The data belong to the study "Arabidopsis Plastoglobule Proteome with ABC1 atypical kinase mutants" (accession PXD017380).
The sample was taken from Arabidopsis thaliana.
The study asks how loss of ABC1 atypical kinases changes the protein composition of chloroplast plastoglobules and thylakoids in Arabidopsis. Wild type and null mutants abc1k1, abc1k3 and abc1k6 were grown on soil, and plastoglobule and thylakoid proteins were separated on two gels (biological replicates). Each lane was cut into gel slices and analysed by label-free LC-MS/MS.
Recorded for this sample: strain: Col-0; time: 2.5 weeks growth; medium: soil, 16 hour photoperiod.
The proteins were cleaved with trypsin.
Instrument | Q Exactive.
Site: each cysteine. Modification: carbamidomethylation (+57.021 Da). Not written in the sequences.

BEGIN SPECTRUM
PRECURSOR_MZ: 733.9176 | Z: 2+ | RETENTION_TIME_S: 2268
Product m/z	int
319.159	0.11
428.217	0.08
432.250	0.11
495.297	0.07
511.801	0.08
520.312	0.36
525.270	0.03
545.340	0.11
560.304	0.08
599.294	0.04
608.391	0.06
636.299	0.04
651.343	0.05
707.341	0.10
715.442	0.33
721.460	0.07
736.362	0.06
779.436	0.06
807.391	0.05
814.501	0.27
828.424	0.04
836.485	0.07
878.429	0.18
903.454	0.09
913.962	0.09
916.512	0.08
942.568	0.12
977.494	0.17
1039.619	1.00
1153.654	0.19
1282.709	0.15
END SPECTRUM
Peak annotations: y3 +DGK = 319.159, y4 +L = 432.250, y5 +L = 545.340, y7 +VA = 715.442, y8 +V = 814.501, y9 +Q = 942.568, y10 +P = 1039.619, y10++ = 520.312, y11 +N = 1153.654, y12 +E = 1282.709, b4 = 428.217, b5 +P = 525.270, y10-NH3++ = 511.801, b6-NH3 = 636.299, int(PQVVA) = 495.297
Shortlist:
1. IAENPQVVALLDGK [confident, 99%]
Modifications: none
Molecular formula: C65H111N17O21
Backbone bonds with an ion: 9 of 13
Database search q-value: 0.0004
Observed mass: 1465.821 Da